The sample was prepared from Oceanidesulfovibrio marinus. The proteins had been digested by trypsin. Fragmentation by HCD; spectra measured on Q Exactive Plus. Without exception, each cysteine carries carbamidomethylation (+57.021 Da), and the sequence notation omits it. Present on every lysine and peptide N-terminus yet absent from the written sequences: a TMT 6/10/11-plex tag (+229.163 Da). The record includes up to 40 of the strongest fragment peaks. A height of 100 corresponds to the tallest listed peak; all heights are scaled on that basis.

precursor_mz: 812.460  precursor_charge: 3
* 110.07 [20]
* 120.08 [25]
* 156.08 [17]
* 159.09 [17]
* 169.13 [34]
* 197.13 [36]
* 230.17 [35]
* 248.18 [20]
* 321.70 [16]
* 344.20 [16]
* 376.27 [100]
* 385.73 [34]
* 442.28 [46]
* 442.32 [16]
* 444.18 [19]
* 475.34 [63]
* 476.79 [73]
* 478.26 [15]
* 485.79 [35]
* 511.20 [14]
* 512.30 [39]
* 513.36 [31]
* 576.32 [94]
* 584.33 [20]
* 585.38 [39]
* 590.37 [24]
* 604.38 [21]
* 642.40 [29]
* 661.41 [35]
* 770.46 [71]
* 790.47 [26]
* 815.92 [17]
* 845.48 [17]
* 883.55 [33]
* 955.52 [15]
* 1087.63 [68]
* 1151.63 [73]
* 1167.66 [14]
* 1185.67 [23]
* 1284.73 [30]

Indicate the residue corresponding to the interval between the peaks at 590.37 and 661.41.
It works out to 71.04, which fits alanine (A) (residue mass 71.04).

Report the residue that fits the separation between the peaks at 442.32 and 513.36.
The gap is 71.04, which matches alanine (A), residue mass 71.04.

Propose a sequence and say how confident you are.
VIAEQLSASGVPVFM(ox)ADVK
Chance of being right: 0.99
Could also be: none close

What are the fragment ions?
  120.08 Imm-F
  169.13 internal VP-CO
  197.13 internal VP
  230.17 cleaved tag
  344.20 internal PVF
  376.27 y1+
  442.32 b2+
  475.34 y2+
  478.26 y6++
  513.36 b3+
  576.32 y8++
  590.37 y3+
  642.40 b4+
  661.41 y4+
  770.46 b5+
  883.55 b6+
  955.52 y6+
  1087.63 y8-CH4SO+
  1151.63 y8+
  1167.66 b10-H2O+
  1185.67 b10+
  1284.73 b11+